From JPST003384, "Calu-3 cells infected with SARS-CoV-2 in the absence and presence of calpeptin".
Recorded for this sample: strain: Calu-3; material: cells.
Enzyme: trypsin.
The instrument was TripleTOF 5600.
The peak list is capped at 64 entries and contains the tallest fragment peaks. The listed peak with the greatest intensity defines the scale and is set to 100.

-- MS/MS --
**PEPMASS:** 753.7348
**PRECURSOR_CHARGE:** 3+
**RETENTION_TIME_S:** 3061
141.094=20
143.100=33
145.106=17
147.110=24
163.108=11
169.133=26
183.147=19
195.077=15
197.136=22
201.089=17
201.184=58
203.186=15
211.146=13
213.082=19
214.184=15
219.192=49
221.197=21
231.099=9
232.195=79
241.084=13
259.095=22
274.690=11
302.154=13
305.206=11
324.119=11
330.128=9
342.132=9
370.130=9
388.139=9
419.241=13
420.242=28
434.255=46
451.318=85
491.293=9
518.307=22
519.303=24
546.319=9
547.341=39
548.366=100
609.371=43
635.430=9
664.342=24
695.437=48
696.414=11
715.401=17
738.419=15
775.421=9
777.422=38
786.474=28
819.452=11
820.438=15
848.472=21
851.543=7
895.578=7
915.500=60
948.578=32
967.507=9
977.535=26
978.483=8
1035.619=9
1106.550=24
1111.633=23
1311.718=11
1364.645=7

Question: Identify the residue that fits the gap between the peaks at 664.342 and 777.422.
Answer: The separation is 113.080, consistent with leucine or isoleucine (L/I) at residue mass 113.084.

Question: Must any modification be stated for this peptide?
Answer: Yes (an iTRAQ 8-plex tag on the N-terminus and an iTRAQ 8-plex tag on K14).

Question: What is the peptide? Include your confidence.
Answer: [iTRAQ8plex]-TEEIAEEEETVFPK[iTRAQ8plex] - 98%

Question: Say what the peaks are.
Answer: 451.318 is y1+ +K[iTRAQ8plex]; 548.366 is y2+ +P; 274.690 is y2++; 695.437 is y3+ +F; 664.342 is b3+ +[iTRAQ8plex]-TEE; 777.422 is b4+ +I; 848.472 is b5+ +A; 1106.550 is b7+ +EE; 1364.645 is b9+ +EE; 330.128 is internal-AEE